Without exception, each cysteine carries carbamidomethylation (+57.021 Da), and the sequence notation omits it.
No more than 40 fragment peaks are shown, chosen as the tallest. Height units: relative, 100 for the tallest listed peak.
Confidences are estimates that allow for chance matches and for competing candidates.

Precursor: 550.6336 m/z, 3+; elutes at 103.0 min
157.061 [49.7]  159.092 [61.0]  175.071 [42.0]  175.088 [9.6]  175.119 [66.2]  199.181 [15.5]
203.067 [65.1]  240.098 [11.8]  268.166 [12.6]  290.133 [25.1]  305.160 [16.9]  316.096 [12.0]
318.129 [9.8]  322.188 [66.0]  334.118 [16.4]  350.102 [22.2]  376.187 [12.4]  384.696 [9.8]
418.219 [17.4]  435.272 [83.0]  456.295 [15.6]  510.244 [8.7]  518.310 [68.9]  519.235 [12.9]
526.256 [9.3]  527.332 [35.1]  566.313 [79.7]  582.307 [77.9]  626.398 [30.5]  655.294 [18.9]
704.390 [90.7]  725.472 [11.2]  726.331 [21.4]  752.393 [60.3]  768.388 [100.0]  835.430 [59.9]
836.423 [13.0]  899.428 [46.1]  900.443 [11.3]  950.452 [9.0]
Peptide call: [Delta:H(2)C(2)]-IQEEEAAQVVAALPR
How sure: 90%
Mass error: +0.3 ppm; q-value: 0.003; Measured neutral mass: 1648.879 Da; Order taken from the database: I1-Q2, A7-Q8, A12-P14
Fragment assignments: y(1) 175.119, y(5) 527.332, y(6) 626.398, b(6) 726.331, b(5) 655.294, y(4) 456.295, b(2) 268.166, y(7) 725.472, b(4) 526.256

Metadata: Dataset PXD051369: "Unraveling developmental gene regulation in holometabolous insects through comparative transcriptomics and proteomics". organism=Bombyx mori. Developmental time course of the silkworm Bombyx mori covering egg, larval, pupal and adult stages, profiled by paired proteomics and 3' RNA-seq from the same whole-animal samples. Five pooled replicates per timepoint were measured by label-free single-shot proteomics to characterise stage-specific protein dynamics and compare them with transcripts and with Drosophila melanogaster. Sample conditions: material: whole animal; time: egg, freshly laid (white); stage: egg. The protease used was trypsin. Acquired on Orbitrap Exploris 480 with HCD.